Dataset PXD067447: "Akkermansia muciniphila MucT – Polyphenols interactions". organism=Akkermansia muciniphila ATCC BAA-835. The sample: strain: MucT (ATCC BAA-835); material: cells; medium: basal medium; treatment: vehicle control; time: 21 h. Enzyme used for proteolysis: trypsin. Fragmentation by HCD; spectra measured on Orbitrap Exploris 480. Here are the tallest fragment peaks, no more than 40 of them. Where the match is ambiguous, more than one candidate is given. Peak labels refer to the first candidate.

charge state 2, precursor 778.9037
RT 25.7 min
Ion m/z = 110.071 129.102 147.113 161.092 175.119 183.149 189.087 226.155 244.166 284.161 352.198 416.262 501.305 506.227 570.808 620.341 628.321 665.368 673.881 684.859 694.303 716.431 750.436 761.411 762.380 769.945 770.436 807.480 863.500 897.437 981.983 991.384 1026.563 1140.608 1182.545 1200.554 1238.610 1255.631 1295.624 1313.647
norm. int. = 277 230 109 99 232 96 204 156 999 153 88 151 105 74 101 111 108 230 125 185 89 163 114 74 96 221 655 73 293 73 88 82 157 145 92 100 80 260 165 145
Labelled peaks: 244.166 = y2, 863.500 = y8, 1255.631 = y11, 129.102 = y1-H2O, 189.087 = b2, 684.859 = y12^2+, 1295.624 = b12-H2O, 716.431 = y7, 1026.563 = y9, 226.155 = y2-H2O, 284.161 = b3-H2O, 1140.608 = y10, 1313.647 = b12, 147.113 = y1, 628.321 = y11^2+, 501.305 = y5, 570.808 = y10^2+, 1200.554 = b11, 161.092 = a2, 1182.545 = b11-H2O, 694.303 = b6, 1238.610 = y11-NH3, 506.227 = int. IDNY
Likeliest peptide: STIDNYFSKGSIPK (0.99)
Mass error: +3.0 ppm | Intensity explained: 60% | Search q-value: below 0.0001 | Protein match: Uncharacterized protein (Amuc_1663, B2UM37) | Position in protein: 35-48 | Taxon: Akkermansia muciniphila | Observed mass: 1555.793 Da | Order taken from the database: S1-T2, S8-K9, G10-S11